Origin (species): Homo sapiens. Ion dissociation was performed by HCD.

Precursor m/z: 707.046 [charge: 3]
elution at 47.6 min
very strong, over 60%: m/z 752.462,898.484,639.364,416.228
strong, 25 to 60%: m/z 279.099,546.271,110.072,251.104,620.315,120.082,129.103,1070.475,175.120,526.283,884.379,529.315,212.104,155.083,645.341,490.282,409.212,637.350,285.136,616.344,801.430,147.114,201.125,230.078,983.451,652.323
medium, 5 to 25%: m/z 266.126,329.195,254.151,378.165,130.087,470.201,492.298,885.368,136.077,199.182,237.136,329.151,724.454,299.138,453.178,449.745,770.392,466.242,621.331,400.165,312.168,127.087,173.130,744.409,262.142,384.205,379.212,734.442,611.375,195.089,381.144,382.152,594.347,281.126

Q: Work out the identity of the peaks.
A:
y1 147.114
y2 262.142
y3 409.212
y4 546.271
y5 645.341
y6 744.409
y7 801.430
y8 898.484
y8²⁺ 449.745
b5 492.298
b6 639.364
y1-H2O 129.103
y1-NH3 130.087
b7-H2O 734.442
a2 199.182
a6 611.375
int(PGV) 254.151
int(GHA) 266.126
int(PNS-H2O) 281.126
int(PNS) 299.138
int(LGHA) 379.212
int(VHF) 384.205
int(HFD) 400.165
int(PNSGN) 470.201
int(PGVVH) 490.282
int(PGVVHF) 637.350
H immonium 110.072
F immonium 120.082

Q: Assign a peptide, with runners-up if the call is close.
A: ILGHAFLPNSGNPGVVHFDK
Probability correct: 0.99
Lower-ranked matches: none close

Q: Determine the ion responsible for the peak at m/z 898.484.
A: m/z 898.484: y8, the last 8 residues (PGVVHFDK), charge 1+.

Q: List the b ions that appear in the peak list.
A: b5 and b6.

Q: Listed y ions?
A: y1, y2, y3, y4, y5, y6, y7 and y8.